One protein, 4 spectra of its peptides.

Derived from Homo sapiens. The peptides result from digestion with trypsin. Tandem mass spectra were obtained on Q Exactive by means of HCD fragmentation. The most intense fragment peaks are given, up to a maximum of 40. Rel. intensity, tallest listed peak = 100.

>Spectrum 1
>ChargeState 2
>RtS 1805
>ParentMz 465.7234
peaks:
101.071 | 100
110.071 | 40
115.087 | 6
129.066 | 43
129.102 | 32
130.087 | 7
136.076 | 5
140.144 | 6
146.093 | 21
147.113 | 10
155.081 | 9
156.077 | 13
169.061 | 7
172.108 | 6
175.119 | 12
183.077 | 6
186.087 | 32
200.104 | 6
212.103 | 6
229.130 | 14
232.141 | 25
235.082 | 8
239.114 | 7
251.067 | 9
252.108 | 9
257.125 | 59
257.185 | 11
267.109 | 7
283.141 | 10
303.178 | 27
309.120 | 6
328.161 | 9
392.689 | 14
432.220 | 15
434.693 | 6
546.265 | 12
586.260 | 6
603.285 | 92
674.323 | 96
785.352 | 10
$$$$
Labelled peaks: 101.071 a2; 129.066 b2; 172.108 int QA-CO; 175.119 y1; 186.087 int GQ; 200.104 int QA; 229.130 a3; 232.141 y2; 239.114 b3-H2O; 257.125 b3; 303.178 y3; 328.161 b4; 392.689 y8-H2O^2; 432.220 y4; 546.265 y5; 586.260 y6-NH3; 603.285 y6; 674.323 y7; 785.352 y8-NH3
ID: AGQAGNEAGR
Est. probability: 99%
Other candidates: none found

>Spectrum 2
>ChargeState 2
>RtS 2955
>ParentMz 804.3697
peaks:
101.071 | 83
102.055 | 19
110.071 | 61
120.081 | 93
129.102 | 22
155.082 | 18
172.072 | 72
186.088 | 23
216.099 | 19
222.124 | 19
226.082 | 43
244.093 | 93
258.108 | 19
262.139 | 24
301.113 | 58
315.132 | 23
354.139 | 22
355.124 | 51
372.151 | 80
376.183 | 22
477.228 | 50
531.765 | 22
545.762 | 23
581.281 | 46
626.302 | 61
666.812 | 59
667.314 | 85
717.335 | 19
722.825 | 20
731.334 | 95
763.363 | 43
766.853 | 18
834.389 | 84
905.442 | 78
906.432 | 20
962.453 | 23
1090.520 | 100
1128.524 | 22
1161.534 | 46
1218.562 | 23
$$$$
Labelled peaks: 101.071 immonium Q; 102.055 immonium E; 110.071 immonium H; 120.081 immonium F; 172.072 int GN; 186.088 int GQ; 216.099 int NE-CO; 226.082 int NE-H2O; 244.093 int NE; 258.108 y3-H2O; 301.113 int GNE; 315.132 int NEA; 372.151 y4-H2O; 545.762 b11^2; 581.281 b12^2; 626.302 b6; 666.812 b14^2; 667.314 b14^2 13C; 722.825 b15-NH3^2; 731.334 b15^2; 763.363 b7; 766.853 b16^2; 834.389 b8; 905.442 b9; 962.453 b10; 1090.520 b11; 1218.562 b13
ID: FGQGVHHAAGQAGNEAG
Est. probability: 99%
Other candidates: none found

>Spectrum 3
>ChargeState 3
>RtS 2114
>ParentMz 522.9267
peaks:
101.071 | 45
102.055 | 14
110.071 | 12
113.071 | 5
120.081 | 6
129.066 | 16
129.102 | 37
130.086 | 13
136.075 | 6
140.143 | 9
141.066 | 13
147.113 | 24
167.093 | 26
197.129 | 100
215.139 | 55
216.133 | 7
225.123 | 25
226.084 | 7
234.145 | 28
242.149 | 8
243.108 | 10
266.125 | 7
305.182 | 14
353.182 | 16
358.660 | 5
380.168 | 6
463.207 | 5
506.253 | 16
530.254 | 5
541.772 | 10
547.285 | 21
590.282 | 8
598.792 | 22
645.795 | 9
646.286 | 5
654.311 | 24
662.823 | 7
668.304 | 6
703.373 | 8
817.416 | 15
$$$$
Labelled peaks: 101.071 immonium Q; 102.055 a1; 110.071 immonium H; 129.102 y1-H2O; 130.086 y1-NH3; 147.113 y1; 215.139 a2; 216.133 y2-H2O; 225.123 b2-H2O; 234.145 y2; 242.149 int LQ; 243.108 int QN; 266.125 int AH[+57.0215]; 305.182 y3; 353.182 b3-H2O; 380.168 int NAH[+57.0215]; 506.253 y9^2; 530.254 y5-NH3; 541.772 y10^2; 547.285 y5; 590.282 y11-NH3^2; 598.792 y11^2; 654.311 y12-NH3^2; 662.823 y12^2; 703.373 y7; 817.416 y8
ID: ELQNAH[+57.0215]NGVNQASK
Est. probability: 90%
Other candidates: none found

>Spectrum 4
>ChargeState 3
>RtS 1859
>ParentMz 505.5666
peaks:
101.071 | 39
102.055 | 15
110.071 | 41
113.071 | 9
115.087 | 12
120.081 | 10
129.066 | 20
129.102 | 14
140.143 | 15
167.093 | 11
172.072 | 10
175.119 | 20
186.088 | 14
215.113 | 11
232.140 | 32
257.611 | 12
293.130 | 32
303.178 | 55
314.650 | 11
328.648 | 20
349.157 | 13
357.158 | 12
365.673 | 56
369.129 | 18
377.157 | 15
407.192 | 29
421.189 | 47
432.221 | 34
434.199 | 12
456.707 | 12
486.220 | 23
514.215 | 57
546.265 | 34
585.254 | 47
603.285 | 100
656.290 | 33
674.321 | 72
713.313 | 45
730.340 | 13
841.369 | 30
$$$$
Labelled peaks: 101.071 a1; 102.055 immonium E; 129.066 int AG; 172.072 int GN; 175.119 y1; 186.088 b2; 215.113 y2-NH3; 232.140 y2; 303.178 y3; 432.221 y4; 546.265 y5; 585.254 b6; 603.285 y6; 656.290 b7; 674.321 y7; 713.313 b8; 841.369 b9
ID: QGVDNAAGQAGNEAGR
Est. probability: 90%
Other candidates: none found

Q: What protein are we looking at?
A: Suprabasin (SBSN, Q6UWP8).

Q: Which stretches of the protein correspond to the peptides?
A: QGVDNAAGQAGNEAGR (154-169), AGQAGNEAGR (160-169), FGQGVHHAAGQAGNEAG (170-186), ELQNAHNGVNQASK (526-539).

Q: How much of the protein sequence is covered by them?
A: Sequence coverage: 47/590 residues, 8%.